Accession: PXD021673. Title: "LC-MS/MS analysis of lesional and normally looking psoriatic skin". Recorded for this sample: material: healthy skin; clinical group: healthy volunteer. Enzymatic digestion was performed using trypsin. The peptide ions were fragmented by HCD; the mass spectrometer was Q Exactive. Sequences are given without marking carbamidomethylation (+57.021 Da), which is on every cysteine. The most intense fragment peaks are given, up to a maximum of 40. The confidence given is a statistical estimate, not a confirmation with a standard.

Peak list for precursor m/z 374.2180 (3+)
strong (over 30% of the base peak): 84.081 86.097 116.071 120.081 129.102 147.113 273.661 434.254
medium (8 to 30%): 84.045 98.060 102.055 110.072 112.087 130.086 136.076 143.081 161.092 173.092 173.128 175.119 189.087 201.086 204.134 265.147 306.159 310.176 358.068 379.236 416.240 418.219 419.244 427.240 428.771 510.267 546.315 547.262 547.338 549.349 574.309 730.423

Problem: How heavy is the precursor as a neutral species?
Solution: Multiplying (m/z − 1.00728) by 3 gives a neutral mass of 1119.632 Da.

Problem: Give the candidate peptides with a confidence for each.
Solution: VRNGFLMRK
Conf.: 99%
Runners-up: none in contention

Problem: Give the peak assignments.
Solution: imm. L/I at 86.097; b2-NH3^2 at 120.081; imm. K-NH3 at 84.081; y1-H2O at 129.102; y3 at 434.254; y1 at 147.113; y1-NH3 at 130.086; b5 at 574.309; y4 at 547.338; b4 at 427.240; a5 at 546.315; imm. R-NH3 at 112.087

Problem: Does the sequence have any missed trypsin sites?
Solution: The sequence shows 2: after R2 and R8.

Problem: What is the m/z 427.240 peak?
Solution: Ion: b4. m/z: 427.240. Corresponds to the first 4 residues (VRNG), charge 1+.

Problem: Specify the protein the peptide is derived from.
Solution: Collagen alpha-3(VI) chain (COL6A3, P12111), residues 2502 to 2510.